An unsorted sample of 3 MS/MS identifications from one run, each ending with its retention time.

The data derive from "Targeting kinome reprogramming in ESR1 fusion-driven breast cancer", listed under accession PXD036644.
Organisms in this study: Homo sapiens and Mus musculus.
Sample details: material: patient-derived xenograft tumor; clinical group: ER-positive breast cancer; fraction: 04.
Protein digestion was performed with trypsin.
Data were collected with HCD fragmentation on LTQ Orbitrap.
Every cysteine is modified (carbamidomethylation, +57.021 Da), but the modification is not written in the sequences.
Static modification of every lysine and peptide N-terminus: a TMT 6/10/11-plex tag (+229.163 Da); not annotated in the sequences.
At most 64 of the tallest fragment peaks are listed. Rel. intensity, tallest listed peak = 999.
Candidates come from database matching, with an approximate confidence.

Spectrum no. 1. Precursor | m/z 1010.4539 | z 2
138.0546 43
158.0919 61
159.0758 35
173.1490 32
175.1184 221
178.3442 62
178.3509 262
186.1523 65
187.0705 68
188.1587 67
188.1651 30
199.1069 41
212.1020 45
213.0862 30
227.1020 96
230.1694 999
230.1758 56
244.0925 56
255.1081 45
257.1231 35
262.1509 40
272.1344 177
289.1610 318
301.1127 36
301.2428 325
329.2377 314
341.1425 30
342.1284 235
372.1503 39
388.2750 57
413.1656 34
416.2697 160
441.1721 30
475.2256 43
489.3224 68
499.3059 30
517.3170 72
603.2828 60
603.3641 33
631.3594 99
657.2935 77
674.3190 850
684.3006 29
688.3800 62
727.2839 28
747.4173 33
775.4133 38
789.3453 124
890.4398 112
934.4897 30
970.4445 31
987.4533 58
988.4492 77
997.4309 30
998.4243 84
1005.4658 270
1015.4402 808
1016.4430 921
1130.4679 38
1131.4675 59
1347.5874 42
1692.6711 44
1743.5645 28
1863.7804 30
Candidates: {"VSTNGSDDPEDAGAGENR": "secure"}
Annotated peaks:
158.09  y1-NH3
159.08  int DA-CO
175.12  y1
187.07  int DA
199.11  int PE-CO
213.09  int DP
227.10  int PE
230.17  whole tag
244.09  int EN
257.12  int AGAG
272.13  y2-NH3
289.16  y2
301.11  int GEN
301.24  a1
329.24  b1
342.13  int DPE
372.15  int AGEN
388.28  a2
413.17  int PEDA
416.27  b2
475.23  y4
489.32  a3
499.31  b3-H2O
517.32  b3
603.28  y6
603.36  a4
631.36  b4
657.29  y7-NH3
674.32  y7
688.38  b5
747.42  a6
775.41  b6
789.35  y8
890.44  b7
987.45  b8-H2O
997.43  y10-H2O
1005.47  b8
1015.44  y10
1016.44  y10 M+1
1130.47  y11
Elution time: 30.5 minutes

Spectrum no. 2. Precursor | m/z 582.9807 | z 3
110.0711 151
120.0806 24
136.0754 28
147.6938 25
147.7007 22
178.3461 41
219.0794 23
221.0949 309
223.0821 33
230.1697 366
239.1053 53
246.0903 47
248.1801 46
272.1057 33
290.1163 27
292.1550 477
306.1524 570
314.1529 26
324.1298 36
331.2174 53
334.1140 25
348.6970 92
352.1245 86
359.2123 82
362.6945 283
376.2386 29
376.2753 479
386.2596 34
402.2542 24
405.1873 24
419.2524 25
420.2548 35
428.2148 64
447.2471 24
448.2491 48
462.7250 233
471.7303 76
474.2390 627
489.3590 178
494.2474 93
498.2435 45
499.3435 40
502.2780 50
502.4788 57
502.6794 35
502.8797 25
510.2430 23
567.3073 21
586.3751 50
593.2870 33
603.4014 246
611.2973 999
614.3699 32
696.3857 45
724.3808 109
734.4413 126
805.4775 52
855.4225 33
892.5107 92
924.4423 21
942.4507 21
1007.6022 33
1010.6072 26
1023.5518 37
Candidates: {"EDHLMSAMNIK": "secure"}
Annotated peaks:
110.07  immonium H
219.08  int MS
230.17  whole tag
246.09  int MN
272.11  int MSA-H2O
290.12  int MSA
306.15  b3++
331.22  a1
359.21  b1
362.69  b4++
376.28  y1
428.21  b5++
462.73  b6-H2O++
471.73  b6++
474.24  b2
489.36  y2
498.24  b7-H2O++
586.38  y3-NH3
593.29  b3-H2O
603.40  y3
611.30  b3
696.39  a4
724.38  b4
734.44  y4
805.48  y5
855.42  b5
892.51  y6
924.44  b6-H2O
942.45  b6
1023.55  y7
Elution time: 57.7 minutes

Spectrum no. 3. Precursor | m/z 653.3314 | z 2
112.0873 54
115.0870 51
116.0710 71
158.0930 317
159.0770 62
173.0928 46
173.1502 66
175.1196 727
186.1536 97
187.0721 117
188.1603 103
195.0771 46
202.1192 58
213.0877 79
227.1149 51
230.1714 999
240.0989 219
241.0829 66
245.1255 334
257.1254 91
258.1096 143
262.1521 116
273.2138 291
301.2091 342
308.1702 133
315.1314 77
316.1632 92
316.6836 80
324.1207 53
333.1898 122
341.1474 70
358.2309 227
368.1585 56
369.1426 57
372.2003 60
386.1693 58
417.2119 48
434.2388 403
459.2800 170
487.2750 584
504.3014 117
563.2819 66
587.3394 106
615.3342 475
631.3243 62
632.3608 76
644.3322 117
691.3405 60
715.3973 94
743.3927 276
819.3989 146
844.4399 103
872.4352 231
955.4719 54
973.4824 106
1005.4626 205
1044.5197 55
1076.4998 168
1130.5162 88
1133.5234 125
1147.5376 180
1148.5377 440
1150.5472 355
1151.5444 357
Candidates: {"AGEQQETASR": "secure"}
Annotated peaks:
112.09  immonium R-NH3
158.09  y1-NH3
159.08  int AS
173.09  int TA
175.12  y1
187.07  int GE
230.17  whole tag
240.10  int EQ-H2O
245.13  y2-NH3
257.13  int QQ
258.11  int EQ
262.15  y2
273.21  a1
301.21  b1
315.13  int GEQ
316.16  y3-NH3
333.19  y3
358.23  b2
368.16  int EQQ-H2O
386.17  int EQQ
417.21  y4-NH3
434.24  y4
459.28  a3
487.28  b3
563.28  y5
587.34  a4
615.33  b4
644.33  prec-H2O++
691.34  y6
715.40  a5
743.39  b5
819.40  y7
844.44  a6
872.44  b6
955.47  b7-H2O
973.48  b7
1005.46  y9
1044.52  b8
Elution time: 20.7 minutes